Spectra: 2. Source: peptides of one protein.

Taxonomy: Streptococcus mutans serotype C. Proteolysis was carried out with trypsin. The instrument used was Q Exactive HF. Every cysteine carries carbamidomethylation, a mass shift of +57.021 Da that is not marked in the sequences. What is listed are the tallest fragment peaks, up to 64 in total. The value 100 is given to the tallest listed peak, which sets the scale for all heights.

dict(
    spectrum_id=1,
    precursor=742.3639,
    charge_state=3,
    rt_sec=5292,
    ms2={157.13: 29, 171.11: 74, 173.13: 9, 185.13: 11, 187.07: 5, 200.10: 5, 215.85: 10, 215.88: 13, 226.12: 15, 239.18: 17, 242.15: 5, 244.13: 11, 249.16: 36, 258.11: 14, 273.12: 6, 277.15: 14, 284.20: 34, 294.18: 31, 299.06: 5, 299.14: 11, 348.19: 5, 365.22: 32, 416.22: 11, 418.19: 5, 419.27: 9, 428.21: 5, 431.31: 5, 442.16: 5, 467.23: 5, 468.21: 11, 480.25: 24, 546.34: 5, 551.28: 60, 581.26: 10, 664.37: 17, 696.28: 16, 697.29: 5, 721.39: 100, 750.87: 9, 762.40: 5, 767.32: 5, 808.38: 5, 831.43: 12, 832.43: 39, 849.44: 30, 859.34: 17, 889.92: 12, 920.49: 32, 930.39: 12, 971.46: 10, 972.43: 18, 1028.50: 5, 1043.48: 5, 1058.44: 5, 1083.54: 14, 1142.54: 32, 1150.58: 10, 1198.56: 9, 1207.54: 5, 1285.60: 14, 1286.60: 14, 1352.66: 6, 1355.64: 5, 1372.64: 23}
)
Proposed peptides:
- VALYYDKSSDYAQGIADAFK (99%)
Peak labels: {"int(AL-CO)": 157.13, "b2": 171.11, "int(AL)": 185.13, "int(AD)": 187.07, "int(AQ)": 200.10, "int(GIA)": 242.15, "int(DK)": 244.13, "int(ADA)": 258.11, "y2-NH3": 277.15, "b3": 284.20, "y2": 294.18, "y3-NH3": 348.19, "y3": 365.22, "y8-H2O++": 416.22, "int(DKSS)": 418.19, "int(YYD)": 442.16, "y4": 480.25, "y5": 551.28, "y6": 664.37, "y7": 721.39, "y14++": 750.87, "y15++": 808.38, "y8-H2O": 831.43, "y8-NH3": 832.43, "y8": 849.44, "y16++": 889.92, "y9": 920.49, "y17++": 971.46, "y10": 1083.54, "b10": 1142.54, "y11": 1198.56, "y12": 1285.60, "y12 iso1": 1286.60, "y13": 1372.64}

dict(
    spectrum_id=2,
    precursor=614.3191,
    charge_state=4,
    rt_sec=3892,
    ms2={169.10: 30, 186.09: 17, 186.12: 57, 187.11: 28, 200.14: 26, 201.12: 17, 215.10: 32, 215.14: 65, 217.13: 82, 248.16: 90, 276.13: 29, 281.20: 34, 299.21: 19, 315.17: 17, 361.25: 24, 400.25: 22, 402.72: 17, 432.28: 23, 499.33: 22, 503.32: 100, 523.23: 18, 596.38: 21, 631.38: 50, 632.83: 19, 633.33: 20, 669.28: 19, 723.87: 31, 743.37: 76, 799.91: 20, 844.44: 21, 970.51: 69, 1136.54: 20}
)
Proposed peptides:
- GKITVEDTFQAKDQDFQAALTK (99%)
Peak labels: {"b2-NH3": 169.10, "b2": 186.12, "int(AK)": 200.14, "int(TV)": 201.12, "int(IT)": 215.14, "y2": 248.16, "int(FQ)": 276.13, "b3-H2O": 281.20, "b3": 299.21, "int(AKD)": 315.17, "y3": 361.25, "b4": 400.25, "y4": 432.28, "b5": 499.33, "y5": 503.32, "y6": 631.38, "y11++": 632.83, "y11++ iso1": 633.33, "y13-NH3++": 723.87, "b8": 844.44}

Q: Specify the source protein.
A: ABC transporter substrate-binding protein (IGS65_000420, A0AAX1K2I9).

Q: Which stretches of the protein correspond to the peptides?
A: VALYYDKSSDYAQGIADAFK (182-201), GKITVEDTFQAKDQDFQAALTK (206-227).

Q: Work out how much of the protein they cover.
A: 11% coverage, from 42 of 390 residues.